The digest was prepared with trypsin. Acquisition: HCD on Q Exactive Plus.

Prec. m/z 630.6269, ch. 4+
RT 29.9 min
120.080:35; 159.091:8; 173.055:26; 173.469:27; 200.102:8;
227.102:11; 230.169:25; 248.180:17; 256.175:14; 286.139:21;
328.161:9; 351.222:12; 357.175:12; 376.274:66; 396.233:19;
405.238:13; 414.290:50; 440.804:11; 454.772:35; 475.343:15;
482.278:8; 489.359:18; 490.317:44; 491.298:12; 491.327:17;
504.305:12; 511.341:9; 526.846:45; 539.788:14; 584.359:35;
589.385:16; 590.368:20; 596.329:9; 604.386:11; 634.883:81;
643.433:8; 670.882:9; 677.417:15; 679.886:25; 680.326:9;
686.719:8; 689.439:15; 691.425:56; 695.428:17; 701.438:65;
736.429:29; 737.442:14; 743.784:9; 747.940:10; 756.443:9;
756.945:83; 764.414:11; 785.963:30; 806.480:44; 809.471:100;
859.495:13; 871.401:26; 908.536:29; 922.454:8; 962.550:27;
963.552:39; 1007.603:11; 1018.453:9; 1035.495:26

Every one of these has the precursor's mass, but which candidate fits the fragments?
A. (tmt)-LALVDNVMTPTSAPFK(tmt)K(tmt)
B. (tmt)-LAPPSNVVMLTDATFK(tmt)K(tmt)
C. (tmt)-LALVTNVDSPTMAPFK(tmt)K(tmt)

Answer B: (tmt)-LAPPSNVVMLTDATFK(tmt)K(tmt). Matching the b and y ions to the spectrum gives 3 for A, 15 for B and 4 for C.

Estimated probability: 0.99
Ion assignments:
120.08  Imm-F
230.17  intact tag
376.27  y1
414.29  b2
440.80  y3^2+
491.33  y4^2+
511.34  b3
526.85  y5^2+
584.36  y6^2+
634.88  y7^2+
677.42  b5-H2O
691.43  y8^2+
695.43  b5
747.94  y9-H2O^2+
756.95  y9^2+
806.48  y10^2+
809.47  b6
908.54  b7
1007.60  b8